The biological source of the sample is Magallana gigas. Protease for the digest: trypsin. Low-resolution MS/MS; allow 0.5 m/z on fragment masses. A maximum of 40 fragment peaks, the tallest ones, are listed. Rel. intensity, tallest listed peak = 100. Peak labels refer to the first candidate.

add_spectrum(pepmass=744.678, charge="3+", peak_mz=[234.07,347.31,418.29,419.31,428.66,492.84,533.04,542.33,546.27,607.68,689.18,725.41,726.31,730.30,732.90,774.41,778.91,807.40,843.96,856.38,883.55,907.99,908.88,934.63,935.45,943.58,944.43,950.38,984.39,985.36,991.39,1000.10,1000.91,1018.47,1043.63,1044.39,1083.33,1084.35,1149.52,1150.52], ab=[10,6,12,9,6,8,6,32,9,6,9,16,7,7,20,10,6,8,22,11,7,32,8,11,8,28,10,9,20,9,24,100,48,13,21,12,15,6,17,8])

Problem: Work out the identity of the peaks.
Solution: {"y2": 234.07, "y3": 347.31, "y4": 418.29, "y5": 546.27, "y7": 774.41, "y9": 1018.47, "y10": 1149.52, "y12++": 689.18, "b6": 725.41, "b7": 856.38, "b7++": 428.66, "b8": 984.39, "b8++": 492.84, "b9": 1083.33, "b9++": 542.33, "b10++": 607.68, "b14++": 843.96, "b15++": 907.99, "b16++": 943.58, "b17++": 1000.10, "b18++": 1043.63, "b17-NH3++ or b17-H2O++": 991.39, "b6 M+1": 726.31, "b8 M+1": 985.36, "b9 M+1": 1084.35, "y10 M+1": 1150.52}

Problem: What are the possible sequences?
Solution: HTEEEVMQVMDEDLQALSK (confident)

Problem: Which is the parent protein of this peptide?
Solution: Failed axon connections-like protein (CGI_10004518, K1Q2C5), residues 196 to 214.

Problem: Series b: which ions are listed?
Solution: b6, b7, b8, b9, b10, b14, b15, b16, b17 and b18.

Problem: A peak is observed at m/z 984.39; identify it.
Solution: The ion at m/z 984.39 is b8, corresponding to the first 8 residues (HTEEEVMQ), charge 1+.